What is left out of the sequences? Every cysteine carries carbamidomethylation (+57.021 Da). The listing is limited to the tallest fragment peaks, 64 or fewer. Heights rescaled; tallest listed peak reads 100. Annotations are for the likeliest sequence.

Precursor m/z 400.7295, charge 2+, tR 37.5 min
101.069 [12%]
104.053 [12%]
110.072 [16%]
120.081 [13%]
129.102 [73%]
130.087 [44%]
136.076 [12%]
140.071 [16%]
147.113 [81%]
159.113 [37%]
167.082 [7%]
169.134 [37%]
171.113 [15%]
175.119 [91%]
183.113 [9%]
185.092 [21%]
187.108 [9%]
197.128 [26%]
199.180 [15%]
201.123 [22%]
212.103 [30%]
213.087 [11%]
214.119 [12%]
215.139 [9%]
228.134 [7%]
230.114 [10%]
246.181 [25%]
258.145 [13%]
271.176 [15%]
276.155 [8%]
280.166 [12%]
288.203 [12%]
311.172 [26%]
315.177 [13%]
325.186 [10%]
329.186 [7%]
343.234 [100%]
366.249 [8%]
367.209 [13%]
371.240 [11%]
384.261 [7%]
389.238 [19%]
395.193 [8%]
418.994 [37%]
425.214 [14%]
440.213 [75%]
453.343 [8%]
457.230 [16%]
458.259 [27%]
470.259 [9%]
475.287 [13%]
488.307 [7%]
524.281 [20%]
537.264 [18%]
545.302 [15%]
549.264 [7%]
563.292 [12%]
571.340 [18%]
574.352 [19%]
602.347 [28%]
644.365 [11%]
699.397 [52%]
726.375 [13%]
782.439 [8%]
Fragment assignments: 129.102 y1-18, 130.087 y1-17, 147.113 y1, 171.113 a2, 258.145 y2-18, 276.155 y2, 389.238 y3, 395.193 b4-17, 488.307 y4, 602.347 y5, 699.397 y6
Interpretation: TPNVLEK (confidence 98%)
PTMs: none | Formula: C35H61N9O12 | Backbone bonds with an ion: 6 of 6 | Measured neutral mass: 799.444 Da | Order not fixed by the main ion series: none

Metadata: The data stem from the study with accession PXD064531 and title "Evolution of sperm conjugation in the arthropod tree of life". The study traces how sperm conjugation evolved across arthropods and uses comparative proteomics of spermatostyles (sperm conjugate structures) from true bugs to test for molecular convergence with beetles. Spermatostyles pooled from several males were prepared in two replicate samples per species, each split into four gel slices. Sample conditions: organism: Cuerna striata; material: spermatostyles (pooled from several males); extract: SDS-PAGE gel slice, in-gel tryptic digest; fraction: gel slice 2. Proteolysis was carried out with trypsin. Analysis was carried out on Orbitrap Fusion Lumos.